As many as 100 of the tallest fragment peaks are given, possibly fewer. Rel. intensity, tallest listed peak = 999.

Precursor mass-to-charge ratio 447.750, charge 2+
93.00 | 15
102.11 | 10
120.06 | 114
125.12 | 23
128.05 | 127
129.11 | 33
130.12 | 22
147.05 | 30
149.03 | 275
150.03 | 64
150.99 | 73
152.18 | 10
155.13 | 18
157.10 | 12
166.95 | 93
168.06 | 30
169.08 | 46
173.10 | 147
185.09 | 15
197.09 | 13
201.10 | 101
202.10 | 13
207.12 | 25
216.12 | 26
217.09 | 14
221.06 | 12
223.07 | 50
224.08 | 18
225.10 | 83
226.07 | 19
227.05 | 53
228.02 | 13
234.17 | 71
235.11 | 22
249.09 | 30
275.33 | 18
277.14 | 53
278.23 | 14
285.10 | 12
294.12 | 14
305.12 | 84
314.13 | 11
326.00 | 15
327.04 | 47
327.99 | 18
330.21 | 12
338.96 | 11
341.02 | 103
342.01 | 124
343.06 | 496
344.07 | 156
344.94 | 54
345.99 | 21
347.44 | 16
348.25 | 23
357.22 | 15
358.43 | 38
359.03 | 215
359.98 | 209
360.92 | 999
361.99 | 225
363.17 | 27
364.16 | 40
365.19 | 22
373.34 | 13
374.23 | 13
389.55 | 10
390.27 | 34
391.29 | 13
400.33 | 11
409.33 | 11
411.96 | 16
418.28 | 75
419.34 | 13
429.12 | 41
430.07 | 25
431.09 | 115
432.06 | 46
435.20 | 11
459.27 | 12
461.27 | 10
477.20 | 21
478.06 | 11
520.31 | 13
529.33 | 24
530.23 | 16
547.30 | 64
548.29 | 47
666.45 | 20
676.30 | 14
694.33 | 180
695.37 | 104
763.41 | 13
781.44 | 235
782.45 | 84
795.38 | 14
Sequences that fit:
- LSFELASK: secure
Modifications: none | Matched intensity: 23% | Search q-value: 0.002 | Source protein: Aspartate carbamoyltransferase catalytic subunit (pyrB, B8I769) | Location: 61-68
Peak labels:
m/z 147.05: y1
m/z 234.17: y2
m/z 305.12: y3
m/z 418.28: y4
m/z 547.30: y5
m/z 694.33: y6
m/z 781.44: y7
m/z 201.10: b2
m/z 348.25: b3
m/z 477.20: b4
m/z 216.12: y2-H2O
m/z 529.33: y5-H2O
m/z 173.10: a2
m/z 120.06: immonium F
m/z 419.34: y4 isotope
m/z 695.37: y6 isotope
m/z 782.45: y7 isotope

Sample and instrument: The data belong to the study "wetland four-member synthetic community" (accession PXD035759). Sample details: organism: Ruminiclostridium cellulolyticum + Desulfovibrio vulgaris + Methanospirillum hungatei + Methanosaeta concilii; strain: H10 + Hildenborough + JF-1 + GP6; material: cells (quad-culture cell pellet); medium: modified VM medium with 10 g/L cellulose. Digested with trypsin. How were the spectra acquired? On LTQ Orbitrap Elite, using HCD. Fragment masses are of low resolution, good to about 0.5 m/z.